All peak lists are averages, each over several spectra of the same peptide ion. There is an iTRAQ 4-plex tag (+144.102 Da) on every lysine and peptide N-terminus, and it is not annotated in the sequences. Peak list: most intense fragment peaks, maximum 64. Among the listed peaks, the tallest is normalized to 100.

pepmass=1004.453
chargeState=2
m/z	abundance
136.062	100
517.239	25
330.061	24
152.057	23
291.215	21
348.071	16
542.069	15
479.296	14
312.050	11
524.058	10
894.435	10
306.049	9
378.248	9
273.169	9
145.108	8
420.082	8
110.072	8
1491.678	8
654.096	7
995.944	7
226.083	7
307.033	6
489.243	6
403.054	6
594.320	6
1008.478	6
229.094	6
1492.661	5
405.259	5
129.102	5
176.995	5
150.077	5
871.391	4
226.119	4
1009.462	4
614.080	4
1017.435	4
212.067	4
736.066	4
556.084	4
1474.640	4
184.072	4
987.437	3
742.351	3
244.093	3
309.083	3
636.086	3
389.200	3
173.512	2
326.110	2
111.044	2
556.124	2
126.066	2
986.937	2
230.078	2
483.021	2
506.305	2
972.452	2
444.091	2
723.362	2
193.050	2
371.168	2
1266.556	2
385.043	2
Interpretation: QDEPQEENGNEDTSK
Match probability: 0.99
Modifications: only the fixed ones | Intensity explained: 30% | Cleavages seen: 11 of 14 | Residues whose order the peaks leave open: D2-E3, P4-Q5, G9-N10
Assigned peaks: 517.239 b3, 291.215 y1, 479.296 y3, 894.435 y7, 378.248 y2, 273.169 b1, 145.108 tag ion, 1491.678 y12, 995.944 prec-17(2+), 489.243 a3, 594.320 y4, 1008.478 y8, 1492.661 y12 isotope, 871.391 b6, 1474.640 y12-17, 742.351 b5, 723.362 y5, 371.168 b2-17, 1266.556 y10

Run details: Origin (species): Plasmodium falciparum. Fragmentation method: HCD.